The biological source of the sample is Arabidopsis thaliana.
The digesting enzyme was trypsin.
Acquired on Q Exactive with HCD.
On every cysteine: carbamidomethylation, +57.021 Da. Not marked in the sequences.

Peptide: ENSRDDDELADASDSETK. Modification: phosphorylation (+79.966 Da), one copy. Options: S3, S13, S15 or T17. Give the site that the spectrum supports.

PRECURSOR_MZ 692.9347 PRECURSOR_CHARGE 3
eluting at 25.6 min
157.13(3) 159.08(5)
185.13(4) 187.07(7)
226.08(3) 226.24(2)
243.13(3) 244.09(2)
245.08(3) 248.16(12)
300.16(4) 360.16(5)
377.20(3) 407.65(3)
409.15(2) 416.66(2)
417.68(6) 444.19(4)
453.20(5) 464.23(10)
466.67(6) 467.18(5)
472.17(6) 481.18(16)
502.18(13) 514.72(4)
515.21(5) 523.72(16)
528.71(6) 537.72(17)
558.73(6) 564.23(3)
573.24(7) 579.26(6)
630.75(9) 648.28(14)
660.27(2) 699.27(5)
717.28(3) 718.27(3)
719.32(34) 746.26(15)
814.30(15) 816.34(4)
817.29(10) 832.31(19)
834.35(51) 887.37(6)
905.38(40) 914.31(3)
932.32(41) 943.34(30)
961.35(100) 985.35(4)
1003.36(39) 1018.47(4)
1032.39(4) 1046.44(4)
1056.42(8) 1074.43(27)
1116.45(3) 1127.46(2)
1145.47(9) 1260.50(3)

It is on S13, making the peptide ENSRDDDELADAS[+79.9663]DSETK. The observation of y4 at 464.23 and y5 at 579.26 is consistent with S13 and inconsistent with S15. What is seen for y2 at 248.16, y4 at 464.23 and y5 at 579.26 fits S13 and does not fit T17. S13, not S3, is consistent with y8 at 932.32, b8 at 961.35 and y9 at 1003.36.

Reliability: 99%
Fragment ions: 157.13 int LA-28 | 159.08 int AD-28 | 185.13 int LA | 187.07 int AD | 226.08 b2-18 | 243.13 int EL | 244.09 b2 | 245.08 int DE | 248.16 y2 | 300.16 int LAD | 360.16 y7-98^2 | 377.20 y3 | 407.65 b7-18^2 | 409.15 y7^2 | 416.66 b7^2 | 417.68 y8-98^2 | 453.20 y9-98^2 | 464.23 y4 | 466.67 y8^2 | 472.17 b8-18^2 | 481.18 b8^2 | 502.18 y9^2 | 528.71 b9-18^2 | 537.72 b9^2 | 558.73 y10^2 | 564.23 b10-18^2 | 573.24 b10^2 | 579.26 y5 | 630.75 b11^2 | 648.28 y6-98 | 660.27 precursor-98^3 | 699.27 b6-18 | 717.28 b6 | 719.32 y7-98 | 746.26 y6 | 814.30 b7-18 | 817.29 y7 | 832.31 b7 | 834.35 y8-98 | 905.38 y9-98 | 914.31 y8-18 | 932.32 y8 | 943.34 b8-18 | 961.35 b8 | 985.35 y9-18 | 1003.36 y9 | 1018.47 y10-98 | 1046.44 a9 | 1056.42 b9-18 | 1074.43 b9 | 1116.45 y10 | 1127.46 b10-18 | 1145.47 b10 | 1260.50 b11